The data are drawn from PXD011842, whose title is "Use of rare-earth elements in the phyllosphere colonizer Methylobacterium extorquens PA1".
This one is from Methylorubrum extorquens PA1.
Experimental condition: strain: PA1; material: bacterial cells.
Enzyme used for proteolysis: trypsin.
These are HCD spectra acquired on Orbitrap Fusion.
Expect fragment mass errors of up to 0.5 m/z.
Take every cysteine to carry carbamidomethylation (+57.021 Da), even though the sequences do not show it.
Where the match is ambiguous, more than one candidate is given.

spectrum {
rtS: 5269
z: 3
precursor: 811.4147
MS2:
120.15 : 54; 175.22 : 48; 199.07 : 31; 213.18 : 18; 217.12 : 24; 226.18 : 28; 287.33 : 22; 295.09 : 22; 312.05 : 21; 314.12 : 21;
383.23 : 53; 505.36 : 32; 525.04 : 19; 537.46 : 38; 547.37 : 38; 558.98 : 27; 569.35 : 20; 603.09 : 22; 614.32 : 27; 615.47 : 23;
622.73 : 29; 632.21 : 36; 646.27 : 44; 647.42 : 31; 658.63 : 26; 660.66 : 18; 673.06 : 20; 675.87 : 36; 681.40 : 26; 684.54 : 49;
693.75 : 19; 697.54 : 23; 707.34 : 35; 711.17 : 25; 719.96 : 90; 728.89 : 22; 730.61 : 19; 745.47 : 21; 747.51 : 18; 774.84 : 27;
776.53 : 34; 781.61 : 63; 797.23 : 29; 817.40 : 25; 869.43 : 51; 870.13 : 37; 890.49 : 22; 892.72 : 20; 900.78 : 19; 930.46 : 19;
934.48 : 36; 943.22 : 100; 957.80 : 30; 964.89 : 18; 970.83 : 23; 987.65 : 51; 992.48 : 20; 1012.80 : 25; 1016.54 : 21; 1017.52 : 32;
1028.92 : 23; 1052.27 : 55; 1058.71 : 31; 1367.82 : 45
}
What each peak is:
120.15 imm. F
199.07 b2-H2O
217.12 b2
312.05 b3-H2O
383.23 y7²⁺ or b4-H2O
684.54 y12²⁺
719.96 y13²⁺
747.51 b14-H2O²⁺ or y7-H2O
776.53 y14²⁺
869.43 y16²⁺
943.22 y17²⁺
992.48 b18²⁺
1016.54 y18²⁺
1052.27 y19²⁺
1058.71 y9
1367.82 y12
Putative peptide: ESLAFFDAIAPIVHRDSIDMGK - 99%
Elemental formula: C109H170N28O33S
Monoisotopic mass: 2431.2206 Da
Precursor mass error: +0.7 ppm
Protein: Methylenetetrahydrofolate--tRNA-(uracil-5-)-methyltransferase TrmFO (trmFO, A9VXT4)
Protein positions: 157-178
Observed mass: 2431.222 Da
Order taken from the database: E1-S2, D7-A8, P11-V13, H14-I18, D19-K22